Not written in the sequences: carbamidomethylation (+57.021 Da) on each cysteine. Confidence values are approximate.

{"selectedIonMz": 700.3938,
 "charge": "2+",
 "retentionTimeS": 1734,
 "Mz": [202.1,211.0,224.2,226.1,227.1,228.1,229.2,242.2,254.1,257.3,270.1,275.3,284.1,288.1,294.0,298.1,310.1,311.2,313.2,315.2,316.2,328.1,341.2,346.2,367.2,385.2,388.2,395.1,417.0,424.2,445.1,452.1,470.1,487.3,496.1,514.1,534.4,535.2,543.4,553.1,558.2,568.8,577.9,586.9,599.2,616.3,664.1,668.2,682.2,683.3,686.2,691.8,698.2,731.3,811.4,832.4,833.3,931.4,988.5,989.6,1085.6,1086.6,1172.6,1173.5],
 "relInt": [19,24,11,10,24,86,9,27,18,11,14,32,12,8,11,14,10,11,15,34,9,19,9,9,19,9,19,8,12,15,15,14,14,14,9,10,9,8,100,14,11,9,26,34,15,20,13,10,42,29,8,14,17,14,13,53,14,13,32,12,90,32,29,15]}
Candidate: INSPGVTDEVLKK
Reliability: weak, 50%
Next best: LNSPGVTDEVLKK [weak, 50%]
Matched peaks, taking the likeliest candidate:
211.0: b2-NH3
228.1: b2
275.3: y2
298.1: b3-NH3
315.2: b3
388.2: y3
395.1: b4-NH3
452.1: b5-NH3
487.3: y4
543.4: y10 2+
586.9: y11 2+
616.3: y5
731.3: y6
832.4: y7
833.3: y7 13C
931.4: y8
988.5: y9
989.6: y9 13C
1085.6: y10
1086.6: y10 13C
1172.6: y11
1173.5: y11 13C

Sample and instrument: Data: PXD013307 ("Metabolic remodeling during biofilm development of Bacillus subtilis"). The sample was prepared from Bacillus subtilis subsp. subtilis NCIB 3610 = ATCC 6051 = DSM 10. Sample conditions: strain: NCIB 3610; material: pellicle biofilm cells; time: 28 h. Proteolysis was carried out with trypsin. Ion dissociation was performed by HCD. Fragments were measured at unit resolution, so match them within 0.5 m/z.